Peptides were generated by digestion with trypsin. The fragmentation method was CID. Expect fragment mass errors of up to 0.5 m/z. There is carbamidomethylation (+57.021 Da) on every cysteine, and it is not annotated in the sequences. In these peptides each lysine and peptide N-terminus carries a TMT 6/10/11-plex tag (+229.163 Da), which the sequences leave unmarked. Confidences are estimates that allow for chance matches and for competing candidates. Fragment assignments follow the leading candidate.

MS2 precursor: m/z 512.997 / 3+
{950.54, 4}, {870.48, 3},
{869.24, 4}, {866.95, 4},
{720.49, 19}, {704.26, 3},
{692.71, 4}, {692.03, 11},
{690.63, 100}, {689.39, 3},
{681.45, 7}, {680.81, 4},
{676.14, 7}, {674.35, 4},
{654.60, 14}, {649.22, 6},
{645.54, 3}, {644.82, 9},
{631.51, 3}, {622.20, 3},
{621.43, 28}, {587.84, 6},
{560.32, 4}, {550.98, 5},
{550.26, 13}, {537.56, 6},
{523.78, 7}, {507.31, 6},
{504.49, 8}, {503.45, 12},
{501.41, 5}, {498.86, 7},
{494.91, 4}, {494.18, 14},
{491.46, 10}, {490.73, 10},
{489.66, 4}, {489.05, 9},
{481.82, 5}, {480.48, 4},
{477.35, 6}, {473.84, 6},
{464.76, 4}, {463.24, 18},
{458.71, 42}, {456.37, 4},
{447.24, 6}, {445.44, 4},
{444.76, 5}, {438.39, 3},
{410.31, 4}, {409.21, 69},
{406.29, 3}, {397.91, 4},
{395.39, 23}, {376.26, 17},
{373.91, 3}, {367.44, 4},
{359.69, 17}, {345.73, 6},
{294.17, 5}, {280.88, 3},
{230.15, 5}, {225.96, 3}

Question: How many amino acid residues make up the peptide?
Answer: A total of 8 residues.

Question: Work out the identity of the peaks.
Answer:
b2^2	359.69
y1	376.26
b3^2	409.21
b4^2	458.71
y2	463.24
b5^2	494.18
y3	550.26
y4	621.43
a2	690.63
y5	720.49
y7	950.54

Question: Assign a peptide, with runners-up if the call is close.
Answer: KMVVASSK (high, 99%)

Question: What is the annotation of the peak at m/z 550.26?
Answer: It is y3 at m/z 550.26: the last 3 residues (SSK), charge 1+.

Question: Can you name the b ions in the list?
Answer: b2, b3, b4 and b5.